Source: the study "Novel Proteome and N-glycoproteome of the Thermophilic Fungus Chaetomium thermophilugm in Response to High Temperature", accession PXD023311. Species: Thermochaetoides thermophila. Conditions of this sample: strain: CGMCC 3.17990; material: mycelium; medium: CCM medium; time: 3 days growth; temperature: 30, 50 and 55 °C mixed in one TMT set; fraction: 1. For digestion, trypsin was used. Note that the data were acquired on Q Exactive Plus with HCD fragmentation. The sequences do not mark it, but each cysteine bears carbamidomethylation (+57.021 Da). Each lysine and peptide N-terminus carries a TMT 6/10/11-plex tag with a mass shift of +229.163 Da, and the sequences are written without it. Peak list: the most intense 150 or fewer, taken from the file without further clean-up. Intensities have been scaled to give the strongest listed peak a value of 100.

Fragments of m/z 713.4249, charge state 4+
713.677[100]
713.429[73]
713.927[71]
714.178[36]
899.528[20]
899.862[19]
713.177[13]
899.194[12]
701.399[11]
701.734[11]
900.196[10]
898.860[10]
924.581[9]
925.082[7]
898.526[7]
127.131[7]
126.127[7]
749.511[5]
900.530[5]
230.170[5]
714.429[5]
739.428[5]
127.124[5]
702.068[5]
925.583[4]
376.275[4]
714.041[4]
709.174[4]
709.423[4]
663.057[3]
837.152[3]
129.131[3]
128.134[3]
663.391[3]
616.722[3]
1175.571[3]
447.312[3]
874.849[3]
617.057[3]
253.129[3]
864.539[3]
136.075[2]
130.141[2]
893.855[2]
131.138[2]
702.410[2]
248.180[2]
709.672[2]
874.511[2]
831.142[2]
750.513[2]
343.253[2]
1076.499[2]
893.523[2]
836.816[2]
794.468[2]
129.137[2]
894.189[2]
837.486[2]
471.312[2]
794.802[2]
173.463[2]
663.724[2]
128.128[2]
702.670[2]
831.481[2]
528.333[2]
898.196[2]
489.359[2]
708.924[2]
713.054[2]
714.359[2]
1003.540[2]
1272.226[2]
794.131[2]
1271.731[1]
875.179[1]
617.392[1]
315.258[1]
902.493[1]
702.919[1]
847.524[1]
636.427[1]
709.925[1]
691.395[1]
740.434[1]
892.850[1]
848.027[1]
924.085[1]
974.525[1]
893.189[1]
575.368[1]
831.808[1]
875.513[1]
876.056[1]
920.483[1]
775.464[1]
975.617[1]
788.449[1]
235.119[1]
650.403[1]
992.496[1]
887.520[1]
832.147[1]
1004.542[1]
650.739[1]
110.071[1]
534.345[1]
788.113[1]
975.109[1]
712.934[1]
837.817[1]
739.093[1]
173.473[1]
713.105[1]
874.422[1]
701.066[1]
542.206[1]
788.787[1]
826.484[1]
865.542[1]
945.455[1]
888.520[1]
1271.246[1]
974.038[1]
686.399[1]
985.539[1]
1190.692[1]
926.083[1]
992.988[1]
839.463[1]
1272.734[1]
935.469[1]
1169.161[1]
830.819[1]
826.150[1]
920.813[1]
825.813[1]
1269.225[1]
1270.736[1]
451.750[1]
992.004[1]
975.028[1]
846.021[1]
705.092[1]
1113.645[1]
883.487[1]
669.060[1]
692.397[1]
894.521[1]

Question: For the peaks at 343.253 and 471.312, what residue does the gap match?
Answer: The observed gap, 128.059, agrees with the residue mass of glutamine (Q), 128.059.

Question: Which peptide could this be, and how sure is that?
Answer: IQGPNYTPGKKDDLFIK
Certainty: 99%

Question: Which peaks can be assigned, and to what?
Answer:
p++++ isotope 713.677
p++++ 713.429
p++++ 2nd isotope 713.927
p++++ 3rd isotope 714.178
b(13)+++ 701.399
b(13)+++ isotope 701.734
y(10)++ 924.581
y(10)++ isotope 925.082
tag reporter 127.131
tag reporter 126.127
y(4) 749.511
whole tag 230.170
b(5) 739.428
tag reporter 127.124
b(13)+++ 2nd isotope 702.068
y(10)++ 2nd isotope 925.583
y(1) 376.275
p-NH3++++ 709.174
p-NH3++++ isotope 709.423
b(12)+++ 663.057
y(16)+++ isotope 837.152
tag reporter 129.131
tag reporter 128.134
b(12)+++ isotope 663.391
y(10)+++ 616.722
y(10)+++ isotope 617.057
y(5) 864.539
Y immonium 136.075
tag reporter 130.141
tag reporter 131.138
p-NH3++++ 2nd isotope 709.672
y(4) isotope 750.513
b(1) 343.253
y(16)+++ 836.816
y(15)+++ isotope 794.468
tag reporter 129.137
y(16)+++ 2nd isotope 837.486
b(2) 471.312
y(15)+++ 2nd isotope 794.802
b(12)+++ 2nd isotope 663.724
tag reporter 128.128
b(3) 528.333
y(2) 489.359
p-H2O++++ 708.924
b(7) 1003.540
y(15)+++ 794.131
y(10)+++ 2nd isotope 617.392
a(1) 315.258
b(6) 902.493
y(3) 636.427
p-NH3++++ 3rd isotope 709.925
b(5) isotope 740.434
y(9)++ 876.056
y(11)++ isotope 975.617
b(15)+++ isotope 788.449
y(11)+++ 650.403
b(7) isotope 1004.542
y(11)+++ isotope 650.739
b(15)+++ 788.113
y(11)++ 975.109
y(16)+++ 3rd isotope 837.817
b(14)+++ 739.093
b(15)+++ 2nd isotope 788.787
b(16)+++ 2nd isotope 826.484
y(5) isotope 865.542
y(15)++ 1190.692
y(10)++ 3rd isotope 926.083
b(16)+++ isotope 826.150
b(16)+++ 825.813

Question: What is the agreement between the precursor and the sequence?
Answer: The deviation from the calculated m/z of 713.4279 is -4.3 ppm.